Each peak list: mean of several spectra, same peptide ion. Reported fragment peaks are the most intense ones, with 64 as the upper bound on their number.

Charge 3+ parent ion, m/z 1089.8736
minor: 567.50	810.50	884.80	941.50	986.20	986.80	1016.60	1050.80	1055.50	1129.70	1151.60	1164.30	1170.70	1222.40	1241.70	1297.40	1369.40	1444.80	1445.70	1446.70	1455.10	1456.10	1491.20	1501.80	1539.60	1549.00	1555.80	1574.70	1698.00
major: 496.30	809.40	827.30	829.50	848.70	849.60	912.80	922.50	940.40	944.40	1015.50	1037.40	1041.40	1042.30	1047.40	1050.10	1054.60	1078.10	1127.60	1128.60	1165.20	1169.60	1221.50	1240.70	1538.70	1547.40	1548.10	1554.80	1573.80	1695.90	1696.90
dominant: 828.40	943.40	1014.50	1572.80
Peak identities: y4 496.30, y5 +A 567.50, y7 +C[Carbamidomethyl]T 828.40, y8 +D 943.40, y9 +A 1014.50, y10 +L 1127.60, y11 +L 1240.70, y16 1695.90, y16++ 848.70, y18++ +GA 912.80, y19++ +F 986.20, y20++ +Q 1050.10, y23++ +IND 1221.50, b7 827.30, b8 +I 940.40, b9 +N 1054.60, b10 +D 1169.60, b12 +QF 1444.80, b13 +G 1501.80, b14 +A 1572.80, b27++ 1455.10, b28++ +A 1491.20, b29++ +I 1547.40, b7-H2O 809.40, b8-H2O 922.50, b10-H2O 1151.60, b14-H2O 1554.80, b7-H2O iso1 810.50, y7 iso1 829.50, b8 iso1 941.50, y8 iso1 944.40, y9 iso1 1015.50, b9 iso1 1055.50, y10 iso1 1128.60, b10 iso1 1170.70, y11 iso1 1241.70, b12 iso1 1445.70, b14 iso1 1573.80, y16 iso1 1696.90
Candidates:
1. EREELAVINDQFGAPTGAELLADC[Carbamidomethyl]TAHAIR	0.99
Mods: carbamidomethylation on C24; Elemental formula: C139H223N41O48S; Calculated mass: 3266.5990 Da; Backbone bonds with an ion: 18 of 29; Organism: Escherichia coli; Stretches of unproven order: E1-V7, P15-E19, C24-T25

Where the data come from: The sample is from Escherichia coli. Method used for fragmentation: CID. The fragment scans are low resolution (about ±0.5 m/z).